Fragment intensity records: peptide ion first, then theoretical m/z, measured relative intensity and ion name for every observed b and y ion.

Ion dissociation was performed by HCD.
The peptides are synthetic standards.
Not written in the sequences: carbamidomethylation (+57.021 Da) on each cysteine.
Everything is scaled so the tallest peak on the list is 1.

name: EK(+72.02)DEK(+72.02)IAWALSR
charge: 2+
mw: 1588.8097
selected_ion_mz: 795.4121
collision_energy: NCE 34
mass_to_charge: [175.119, 262.151, 330.166, 375.235, 445.193, 446.272, 508.798, 573.319, 574.235, 632.352, 703.389, 774.352, 816.473, 887.436, 958.473, 1016.589, 1144.552, 1145.631, 1260.658, 1460.774]
ab: [0.143, 0.183, 0.182, 0.171, 0.260, 0.411, 0.007, 0.005, 0.040, 0.421, 1.000, 0.033, 0.707, 0.014, 0.009, 0.371, 0.007, 0.261, 0.731, 0.011]
annotation: ["y(1)", "y(2)", "b(2)", "y(3)", "b(3)", "y(4)", "y(8)^2+", "y(9)^2+", "b(4)", "y(5)", "y(6)", "b(5)", "y(7)", "b(6)", "b(7)", "y(8)", "b(8)", "y(9)", "y(10)", "y(11)"]

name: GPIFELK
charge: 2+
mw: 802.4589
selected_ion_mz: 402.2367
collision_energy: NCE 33
mass_to_charge: [147.113, 155.081, 260.197, 268.166, 373.726, 389.239, 536.308, 649.392]
ab: [0.668, 0.977, 1.000, 0.040, 0.055, 0.169, 0.601, 0.417]
annotation: ["y(1)", "b(2)", "y(2)", "b(3)", "y(6)^2+", "y(3)", "y(4)", "y(5)"]

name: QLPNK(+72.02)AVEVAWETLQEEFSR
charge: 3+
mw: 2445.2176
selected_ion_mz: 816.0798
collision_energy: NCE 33
mass_to_charge: [175.119, 242.150, 339.203, 823.467, 952.510, 1051.578, 1308.695, 1437.737]
ab: [0.637, 0.224, 0.136, 0.634, 1.000, 0.511, 0.310, 0.258]
annotation: ["y(1)", "b(2)", "b(3)", "b(7)", "b(8)", "b(9)", "b(11)", "b(12)"]

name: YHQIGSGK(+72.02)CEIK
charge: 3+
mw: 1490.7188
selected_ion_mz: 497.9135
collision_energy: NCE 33
mass_to_charge: [147.113, 215.098, 260.197, 300.150, 301.130, 343.666, 389.239, 403.707, 429.188, 472.235, 475.734, 542.272, 549.270, 599.294, 686.326, 743.347, 806.408, 943.463, 950.461]
ab: [0.582, 0.008, 0.489, 0.024, 0.913, 0.019, 0.135, 0.111, 1.000, 0.014, 0.041, 0.236, 0.018, 0.152, 0.059, 0.126, 0.299, 0.096, 0.244]
annotation: ["y(1)", "b(3)^2+", "y(2)", "b(5)^2+", "b(2)", "b(6)^2+", "y(3)", "y(6)^2+", "b(3)", "b(8)^2+", "y(8)^2+", "b(4)", "y(4)", "b(5)", "b(6)", "b(7)", "y(6)", "b(8)", "y(8)"]

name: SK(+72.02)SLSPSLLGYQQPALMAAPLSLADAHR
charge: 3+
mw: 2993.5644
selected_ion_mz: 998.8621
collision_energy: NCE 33
mass_to_charge: [175.119, 288.155, 312.178, 375.187, 383.215, 385.201, 488.271, 490.270, 498.242, 569.279, 575.304, 682.363, 731.383, 759.388, 767.414, 769.395, 882.479, 979.532, 985.556, 1005.515, 1042.578, 1050.569, 1121.606, 1210.641, 1252.647, 1333.700, 1365.731, 1436.768, 1461.758, 1533.821, 1661.879, 1789.938]
ab: [0.365, 0.505, 0.039, 0.358, 0.317, 0.046, 0.043, 0.078, 0.041, 0.103, 0.044, 0.069, 0.051, 0.077, 0.037, 0.180, 0.059, 1.000, 0.127, 0.037, 0.048, 0.390, 0.368, 0.071, 0.292, 0.054, 0.121, 0.073, 0.080, 0.585, 0.068, 0.038]
annotation: ["y(1)", "b(2)", "y(2)", "b(3)", "y(3)", "y(7)^2+", "b(4)", "y(9)^2+", "y(4)", "y(5)", "b(5)", "y(6)", "b(13)^2+", "b(7)", "y(15)^2+", "y(7)", "y(8)", "y(9)", "b(9)", "y(19)^2+", "b(10)", "y(10)", "y(11)", "y(23)^2+", "y(12)", "b(12)", "y(13)", "y(14)", "b(13)", "y(15)", "y(16)", "y(17)"]

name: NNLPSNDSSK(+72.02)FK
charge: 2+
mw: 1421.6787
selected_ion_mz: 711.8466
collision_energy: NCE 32
mass_to_charge: [147.113, 229.093, 294.181, 342.177, 392.198, 449.219, 494.297, 541.262, 565.260, 581.329, 597.804, 668.361, 755.332, 783.388, 897.431, 984.463, 1081.516, 1194.600]
ab: [0.117, 1.000, 0.047, 0.348, 0.042, 0.039, 0.087, 0.209, 0.017, 0.052, 0.039, 0.069, 0.008, 0.046, 0.056, 0.082, 0.792, 0.090]
annotation: ["y(1)", "b(2)", "y(2)", "b(3)", "y(6)^2+", "y(7)^2+", "y(3)", "y(9)^2+", "b(10)^2+", "y(4)", "y(10)^2+", "y(5)", "b(7)", "y(6)", "y(7)", "y(8)", "y(9)", "y(10)"]

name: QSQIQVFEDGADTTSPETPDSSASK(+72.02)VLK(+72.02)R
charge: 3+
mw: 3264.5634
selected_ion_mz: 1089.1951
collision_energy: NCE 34
mass_to_charge: [175.119, 216.098, 344.156, 375.235, 457.241, 488.319, 585.299, 587.388, 666.362, 684.367, 716.886, 787.504, 829.933, 831.436, 874.536, 945.573, 1032.605, 1119.637, 1234.664, 1331.717, 1432.764, 1561.807, 1658.859, 1745.892]
ab: [0.273, 0.087, 0.121, 0.193, 0.125, 0.183, 0.047, 0.134, 0.188, 0.101, 0.036, 0.068, 0.085, 0.043, 0.189, 0.159, 0.114, 0.280, 0.102, 1.000, 0.148, 0.057, 0.327, 0.081]
annotation: ["y(1)", "b(2)", "b(3)", "y(2)", "b(4)", "y(3)", "b(5)", "y(4)", "y(11)^2+", "b(6)", "y(12)^2+", "y(5)", "y(14)^2+", "b(7)", "y(6)", "y(7)", "y(8)", "y(9)", "y(10)", "y(11)", "y(12)", "y(13)", "y(14)", "y(15)"]